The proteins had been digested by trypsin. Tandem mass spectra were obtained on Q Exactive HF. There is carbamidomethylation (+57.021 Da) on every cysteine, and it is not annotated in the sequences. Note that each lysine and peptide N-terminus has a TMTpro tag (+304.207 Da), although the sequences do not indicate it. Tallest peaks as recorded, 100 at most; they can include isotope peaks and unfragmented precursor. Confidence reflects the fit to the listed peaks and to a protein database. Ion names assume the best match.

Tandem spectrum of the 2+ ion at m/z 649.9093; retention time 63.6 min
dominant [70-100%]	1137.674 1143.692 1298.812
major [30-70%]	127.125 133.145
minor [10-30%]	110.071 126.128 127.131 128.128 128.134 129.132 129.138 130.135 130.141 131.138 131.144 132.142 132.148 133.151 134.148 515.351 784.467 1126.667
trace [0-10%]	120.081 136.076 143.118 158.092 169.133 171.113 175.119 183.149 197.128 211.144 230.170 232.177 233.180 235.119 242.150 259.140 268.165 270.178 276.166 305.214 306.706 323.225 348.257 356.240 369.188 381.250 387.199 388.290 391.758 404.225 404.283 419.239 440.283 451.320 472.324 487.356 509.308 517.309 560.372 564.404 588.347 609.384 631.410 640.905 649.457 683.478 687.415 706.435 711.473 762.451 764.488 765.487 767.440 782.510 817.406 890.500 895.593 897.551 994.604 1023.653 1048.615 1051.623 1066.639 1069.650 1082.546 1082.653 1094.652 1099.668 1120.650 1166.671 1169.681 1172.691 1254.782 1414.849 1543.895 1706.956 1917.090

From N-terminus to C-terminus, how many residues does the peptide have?
Residue count: 9.

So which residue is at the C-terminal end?
R = arginine.

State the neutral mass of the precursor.
Computed: 1297.804 Da. Method: (m/z − 1.00728) × 2.

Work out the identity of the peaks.
126.128 tag reporter, 127.125 tag reporter, 127.131 tag reporter, 128.128 tag reporter, 128.134 tag reporter, 129.132 tag reporter, 129.138 tag reporter, 130.135 tag reporter, 130.141 tag reporter, 131.138 tag reporter, 131.144 tag reporter, 132.142 tag reporter, 132.148 tag reporter, 133.145 tag reporter, 133.151 tag reporter, 134.148 tag reporter, 158.092 y1-NH3, 175.119 y1, 259.140 y2-NH3, 276.166 y2, 305.214 tag ion, 387.199 y3-NH3, 404.225 y3, 487.356 a2, 515.351 b2, 517.309 y4, 588.347 y5, 640.905 precursor-H2O++, 683.478 a4, 687.415 y6, 711.473 b4, 767.440 y7-NH3, 782.510 b5, 784.467 y7, 895.593 b6, 897.551 y8, 1023.653 b7, 1298.812 precursor

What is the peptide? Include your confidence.
PLPVALQTR (99%)

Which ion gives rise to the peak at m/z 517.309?
m/z 517.309 is identified as y4, representing the last 4 residues (LQTR), charge 1+.

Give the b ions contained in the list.
b2, b4, b5, b6 and b7.